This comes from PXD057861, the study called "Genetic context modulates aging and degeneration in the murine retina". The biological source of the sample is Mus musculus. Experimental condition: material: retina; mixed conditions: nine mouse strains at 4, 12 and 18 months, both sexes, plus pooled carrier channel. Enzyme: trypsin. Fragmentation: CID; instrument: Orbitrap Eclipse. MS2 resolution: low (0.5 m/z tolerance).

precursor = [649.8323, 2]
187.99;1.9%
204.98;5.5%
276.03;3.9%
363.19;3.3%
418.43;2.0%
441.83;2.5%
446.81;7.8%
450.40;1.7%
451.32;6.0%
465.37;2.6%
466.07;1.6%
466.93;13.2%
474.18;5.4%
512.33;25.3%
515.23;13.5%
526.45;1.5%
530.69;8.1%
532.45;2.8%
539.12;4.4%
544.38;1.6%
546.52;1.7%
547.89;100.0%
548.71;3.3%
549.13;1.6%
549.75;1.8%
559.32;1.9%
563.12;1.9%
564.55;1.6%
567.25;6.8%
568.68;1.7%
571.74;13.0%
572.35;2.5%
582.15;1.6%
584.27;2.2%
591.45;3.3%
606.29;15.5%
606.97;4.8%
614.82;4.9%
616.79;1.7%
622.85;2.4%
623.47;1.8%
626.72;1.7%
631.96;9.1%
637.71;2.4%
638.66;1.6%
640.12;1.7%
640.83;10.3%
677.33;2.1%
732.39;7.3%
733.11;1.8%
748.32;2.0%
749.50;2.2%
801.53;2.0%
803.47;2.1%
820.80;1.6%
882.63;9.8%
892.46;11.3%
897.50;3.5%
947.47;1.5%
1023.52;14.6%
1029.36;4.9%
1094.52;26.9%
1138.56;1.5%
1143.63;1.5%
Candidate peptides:
1) [TMTpro]-LNSLC[Carbamidomethyl]MAW (0.99)
Elemental formula: C51[13C]7H92N12[15N]2O15S2 | Precursor error: +1.3 ppm | Matched intensity: 26% | Cleavages seen: 5 of 7 | Cleavage: one end was not made by the enzyme | Residues whose order the peaks leave open: L1-N2, S3-L4
Marked peaks: 204.98 -> y_1 | 276.03 -> y_2 | 567.25 -> y_4 | 532.45 -> b_2 | 732.39 -> b_4 | 892.46 -> b_5 | 1023.52 -> b_6 | 1094.52 -> b_7 | 515.23 -> b_2-NH3 | 591.45 -> a_3 | 640.83 -> precursor-H2O++